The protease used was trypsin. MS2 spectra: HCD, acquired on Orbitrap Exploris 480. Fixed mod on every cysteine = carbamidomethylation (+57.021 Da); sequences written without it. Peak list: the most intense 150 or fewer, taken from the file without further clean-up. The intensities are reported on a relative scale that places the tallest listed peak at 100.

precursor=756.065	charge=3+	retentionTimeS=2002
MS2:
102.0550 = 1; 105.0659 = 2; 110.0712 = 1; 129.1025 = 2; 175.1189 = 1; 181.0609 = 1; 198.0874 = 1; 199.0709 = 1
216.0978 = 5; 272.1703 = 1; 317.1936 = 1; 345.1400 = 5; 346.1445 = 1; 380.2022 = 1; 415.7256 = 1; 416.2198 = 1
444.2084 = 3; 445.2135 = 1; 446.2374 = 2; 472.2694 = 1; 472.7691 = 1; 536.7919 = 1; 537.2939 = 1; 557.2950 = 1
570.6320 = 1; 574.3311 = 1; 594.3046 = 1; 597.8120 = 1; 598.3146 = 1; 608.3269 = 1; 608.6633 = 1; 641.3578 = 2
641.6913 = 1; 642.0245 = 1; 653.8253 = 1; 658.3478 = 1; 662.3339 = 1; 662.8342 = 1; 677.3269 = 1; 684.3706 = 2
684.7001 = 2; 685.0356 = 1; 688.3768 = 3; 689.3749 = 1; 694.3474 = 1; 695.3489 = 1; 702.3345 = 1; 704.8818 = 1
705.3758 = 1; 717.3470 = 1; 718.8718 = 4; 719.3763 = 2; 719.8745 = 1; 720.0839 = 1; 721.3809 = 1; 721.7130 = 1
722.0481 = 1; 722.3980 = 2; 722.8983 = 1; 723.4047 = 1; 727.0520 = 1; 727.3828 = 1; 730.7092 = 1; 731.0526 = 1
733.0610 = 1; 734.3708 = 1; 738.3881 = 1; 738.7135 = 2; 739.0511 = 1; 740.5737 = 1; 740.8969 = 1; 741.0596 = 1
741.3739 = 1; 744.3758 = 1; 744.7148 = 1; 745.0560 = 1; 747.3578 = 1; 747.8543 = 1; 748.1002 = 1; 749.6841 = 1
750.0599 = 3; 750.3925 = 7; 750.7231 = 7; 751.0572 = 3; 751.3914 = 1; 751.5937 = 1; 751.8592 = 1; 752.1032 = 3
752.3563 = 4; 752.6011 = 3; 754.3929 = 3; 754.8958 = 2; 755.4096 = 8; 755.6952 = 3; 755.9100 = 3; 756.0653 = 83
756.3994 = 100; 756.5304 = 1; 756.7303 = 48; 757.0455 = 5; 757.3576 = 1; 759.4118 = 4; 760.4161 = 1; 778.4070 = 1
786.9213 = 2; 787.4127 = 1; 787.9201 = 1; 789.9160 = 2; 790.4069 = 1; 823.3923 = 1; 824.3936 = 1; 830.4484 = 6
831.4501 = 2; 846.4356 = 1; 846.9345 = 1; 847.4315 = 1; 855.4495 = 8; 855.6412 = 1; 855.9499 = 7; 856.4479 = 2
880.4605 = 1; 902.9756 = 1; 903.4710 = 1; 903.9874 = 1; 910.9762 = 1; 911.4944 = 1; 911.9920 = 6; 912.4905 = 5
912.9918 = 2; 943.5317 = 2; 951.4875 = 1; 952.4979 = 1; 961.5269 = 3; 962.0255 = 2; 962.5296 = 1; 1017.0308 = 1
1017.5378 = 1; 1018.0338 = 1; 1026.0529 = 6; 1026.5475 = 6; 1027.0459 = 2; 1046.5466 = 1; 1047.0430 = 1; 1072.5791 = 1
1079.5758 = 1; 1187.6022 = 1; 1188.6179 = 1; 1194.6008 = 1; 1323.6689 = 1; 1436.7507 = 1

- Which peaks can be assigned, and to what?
  m/z 175.1189: y1
m/z 317.1936: y3
m/z 446.2374: y4
m/z 574.3311: y5
m/z 688.3768: y6
m/z 759.4118: y7
m/z 380.2022: y7^2+
m/z 830.4484: y8
m/z 415.7256: y8^2+
m/z 943.5317: y9
m/z 472.2694: y9^2+
m/z 1072.5791: y10
m/z 536.7919: y10^2+
m/z 1187.6022: y11
m/z 594.3046: y11^2+
m/z 658.3478: y12^2+
m/z 722.3980: y13^2+
m/z 786.9213: y14^2+
m/z 855.4495: y15^2+
m/z 911.9920: y16^2+
m/z 961.5269: y17^2+
m/z 641.3578: y17^3+
m/z 1026.0529: y18^2+
m/z 684.3706: y18^3+
m/z 727.0520: y19^3+
m/z 216.0978: b2
m/z 345.1400: b3
m/z 444.2084: b4
m/z 557.2950: b5
m/z 694.3474: b6
m/z 823.3923: b7
m/z 951.4875: b8
m/z 1079.5758: b9
m/z 1194.6008: b10
m/z 597.8120: b10^2+
m/z 1323.6689: b11
m/z 662.3339: b11^2+
m/z 1436.7507: b12
m/z 718.8718: b12^2+
m/z 754.3929: b13^2+
m/z 789.9160: b14^2+
m/z 846.9345: b15^2+
m/z 910.9762: b16^2+
m/z 1046.5466: b19^2+
m/z 778.4070: y14-NH3^2+
m/z 846.4356: y15-H2O^2+
m/z 902.9756: y16-H2O^2+
m/z 1017.0308: y18-H2O^2+
m/z 198.0874: b2-H2O
m/z 199.0709: b2-NH3
m/z 677.3269: b6-NH3
m/z 653.8253: b11-NH3^2+
m/z 750.0599: prec-H2O^3+
m/z 750.3925: prec-NH3^3+
m/z 756.0653: prec^3+
m/z 102.0550: E immonium
m/z 110.0712: H immonium
m/z 346.1445: b3 isotope
m/z 445.2135: b4 isotope
m/z 472.7691: y9^2+ isotope
m/z 537.2939: y10^2+ isotope
m/z 598.3146: b10^2+ isotope
m/z 641.6913: y17^3+ isotope
m/z 642.0245: y17^3+ 2nd isotope
m/z 662.8342: b11^2+ isotope
m/z 684.7001: y18^3+ isotope
m/z 685.0356: y18^3+ 2nd isotope
m/z 689.3749: y6 isotope
m/z 695.3489: b6 isotope
m/z 719.3763: b12^2+ isotope
m/z 719.8745: b12^2+ 2nd isotope
m/z 722.8983: y13^2+ isotope
m/z 723.4047: y13^2+ 2nd isotope
m/z 727.3828: y19^3+ isotope
m/z 750.7231: prec-NH3^3+ isotope
m/z 751.0572: prec-NH3^3+ 2nd isotope
m/z 751.3914: prec-NH3^3+ 3rd isotope
m/z 754.8958: b13^2+ isotope
m/z 756.3994: prec^3+ isotope
m/z 756.7303: prec^3+ 2nd isotope
m/z 760.4161: y7 isotope
m/z 824.3936: b7 isotope
m/z 831.4501: y8 isotope
m/z 847.4315: b15^2+ isotope
m/z 855.9499: y15^2+ isotope
m/z 856.4479: y15^2+ 2nd isotope
m/z 903.4710: y16-H2O^2+ isotope
m/z 912.4905: y16^2+ isotope
m/z 912.9918: y16^2+ 2nd isotope
m/z 952.4979: b8 isotope
m/z 962.0255: y17^2+ isotope
m/z 962.5296: y17^2+ 2nd isotope
m/z 1017.5378: y18-H2O^2+ isotope
m/z 1018.0338: y18-H2O^2+ 2nd isotope
m/z 1026.5475: y18^2+ isotope
m/z 1027.0459: y18^2+ 2nd isotope
m/z 1047.0430: b19^2+ isotope

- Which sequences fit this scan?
  SQEVIHEKKDEIAANKEAAR
Reliability: very high
Lower-ranked matches: none close